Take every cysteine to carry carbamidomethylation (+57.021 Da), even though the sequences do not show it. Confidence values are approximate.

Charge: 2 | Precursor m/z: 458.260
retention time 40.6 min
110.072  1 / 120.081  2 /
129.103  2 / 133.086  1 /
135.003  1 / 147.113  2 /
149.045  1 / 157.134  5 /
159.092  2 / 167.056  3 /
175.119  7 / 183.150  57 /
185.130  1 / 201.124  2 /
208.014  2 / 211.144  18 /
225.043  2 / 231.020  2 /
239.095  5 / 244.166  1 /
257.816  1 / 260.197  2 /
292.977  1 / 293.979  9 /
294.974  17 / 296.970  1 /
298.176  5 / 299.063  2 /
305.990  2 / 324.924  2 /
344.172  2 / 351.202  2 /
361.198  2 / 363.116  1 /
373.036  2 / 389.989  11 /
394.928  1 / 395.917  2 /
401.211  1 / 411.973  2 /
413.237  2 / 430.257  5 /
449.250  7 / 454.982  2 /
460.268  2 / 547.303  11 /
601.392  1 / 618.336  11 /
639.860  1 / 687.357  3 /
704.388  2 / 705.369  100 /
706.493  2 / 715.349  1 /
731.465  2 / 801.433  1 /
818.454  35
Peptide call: PLSASVWR
Probability: 99%
Alternatives: none close
Modifications: none | Matched intensity: 71% | Bond coverage: 7 of 7 | Protein match: Transmembrane protein 214 (TMEM214, Q6NUQ4) | Location: 397-404 | Protein's organism: Homo sapiens | Observed mass: 914.505 Da | Order taken from the database: none
Annotated peaks: immonium W at 159.092, y1 at 175.119, a2 at 183.150, LS internal at 201.124, b2 at 211.144, b3 at 298.176, y2-NH3 at 344.172, b4-H2O at 351.202, y2 at 361.198, parent-H2O++ at 449.250, y3 at 460.268, y4 at 547.303, y5 at 618.336, y6-H2O at 687.357, y6 at 705.369, y7-NH3 at 801.433, y7 at 818.454

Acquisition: The biological material was derived from Homo sapiens. Fragmentation by HCD.